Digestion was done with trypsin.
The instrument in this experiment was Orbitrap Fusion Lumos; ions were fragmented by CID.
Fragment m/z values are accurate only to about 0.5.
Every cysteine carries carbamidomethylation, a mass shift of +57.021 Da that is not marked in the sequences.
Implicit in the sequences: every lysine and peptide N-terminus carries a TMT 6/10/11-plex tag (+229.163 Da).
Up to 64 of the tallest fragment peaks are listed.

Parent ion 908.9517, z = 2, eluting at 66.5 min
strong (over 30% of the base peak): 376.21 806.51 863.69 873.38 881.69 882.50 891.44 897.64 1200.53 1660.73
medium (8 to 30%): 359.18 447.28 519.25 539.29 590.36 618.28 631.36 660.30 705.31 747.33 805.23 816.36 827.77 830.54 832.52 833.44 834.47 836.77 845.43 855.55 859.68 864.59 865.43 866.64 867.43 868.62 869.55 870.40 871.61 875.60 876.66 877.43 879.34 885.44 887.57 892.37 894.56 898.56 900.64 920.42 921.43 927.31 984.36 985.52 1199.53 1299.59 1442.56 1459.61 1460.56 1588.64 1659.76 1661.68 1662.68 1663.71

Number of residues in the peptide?
11 residues long.

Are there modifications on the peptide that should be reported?
None to report.

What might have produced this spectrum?
ECVSQSPTCYK (confidence 0.99)

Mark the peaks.
359.18 = b1+, 376.21 = y1+, 519.25 = b2+, 539.29 = y2+, 590.36 = a3+, 618.28 = b3+, 705.31 = b4+, 816.36 = b5-NH3+, 833.44 = b5+, 834.47 = b5+ M+1, 897.64 = y5+, 920.42 = b6+, 984.36 = y6+, 1199.53 = y8+

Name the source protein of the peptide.
Neuroblastoma amplified sequence (Nbas, E9Q411), residues 1246 to 1256.